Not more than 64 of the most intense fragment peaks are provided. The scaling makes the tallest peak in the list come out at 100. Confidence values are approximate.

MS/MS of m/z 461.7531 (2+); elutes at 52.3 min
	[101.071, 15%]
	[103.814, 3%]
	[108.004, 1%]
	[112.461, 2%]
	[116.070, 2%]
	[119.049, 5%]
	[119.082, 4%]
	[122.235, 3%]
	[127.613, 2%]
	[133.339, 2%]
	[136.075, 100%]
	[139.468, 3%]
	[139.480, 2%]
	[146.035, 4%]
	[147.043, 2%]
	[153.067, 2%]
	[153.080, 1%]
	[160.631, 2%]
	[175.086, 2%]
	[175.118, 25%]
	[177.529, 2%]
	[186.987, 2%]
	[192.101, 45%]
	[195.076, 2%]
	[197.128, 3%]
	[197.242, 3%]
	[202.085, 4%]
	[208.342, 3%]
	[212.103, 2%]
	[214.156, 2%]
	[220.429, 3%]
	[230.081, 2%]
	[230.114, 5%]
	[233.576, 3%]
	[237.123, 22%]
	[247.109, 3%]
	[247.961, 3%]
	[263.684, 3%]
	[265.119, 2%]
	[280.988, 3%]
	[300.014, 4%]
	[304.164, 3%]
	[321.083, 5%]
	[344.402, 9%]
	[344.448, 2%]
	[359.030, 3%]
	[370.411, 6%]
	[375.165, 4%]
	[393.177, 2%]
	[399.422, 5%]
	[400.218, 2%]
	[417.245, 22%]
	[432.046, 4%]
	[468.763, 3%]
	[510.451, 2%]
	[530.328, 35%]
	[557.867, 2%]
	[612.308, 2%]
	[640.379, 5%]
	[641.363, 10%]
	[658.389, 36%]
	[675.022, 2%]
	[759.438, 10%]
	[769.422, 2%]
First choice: YTQLIER
Posterior probability: 99%
Alternative assignments: none found
Mods: none
Monoisotopic mass: 921.4920 Da
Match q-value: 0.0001
Source protein: Small ribosomal subunit protein uS15 (rpsO, P0ADZ4)
Residues the ladder does not order: none
Peak annotations:
  136.075 Y immonium
  658.389 y5
  530.328 y4
  175.118 y1
  237.123 a2
  417.245 y3
  101.071 Q immonium
  759.438 y6
  641.363 y5-17
  640.379 y5-18
  230.114 int. TQ
  375.165 b3-18
  247.109 b2-18
  304.164 y2
  265.119 b2
  393.177 b3
  212.103 int. TQ-18
  400.218 y3-17

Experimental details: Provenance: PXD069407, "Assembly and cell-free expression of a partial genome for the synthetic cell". enzyme=trypsin. The instrument was Q Exactive.